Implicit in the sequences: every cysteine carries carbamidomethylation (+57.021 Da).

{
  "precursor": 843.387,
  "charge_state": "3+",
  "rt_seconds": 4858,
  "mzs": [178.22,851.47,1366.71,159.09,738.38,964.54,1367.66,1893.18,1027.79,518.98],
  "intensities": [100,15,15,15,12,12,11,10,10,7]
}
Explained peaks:
159.09,W immonium
738.38,y5
851.47,y6
964.54,y7
1366.71,y11
Interpretation: GTGQSDDSDIWDDTALIK(+114.04)AYDK
Conf.: 0.60
Neutral mass: 2527.139 Da

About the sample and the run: The sample derives from Homo sapiens. Sample conditions: strain: HEK293T; material: cells; genotype: mysterin ATPase mutant (K2426A/K2775A) overexpression; extract: K-ε-GG ubiquitin remnant peptide enrichment. The proteins underwent trypsin digestion. Instrument: Orbitrap Fusion Lumos, HCD.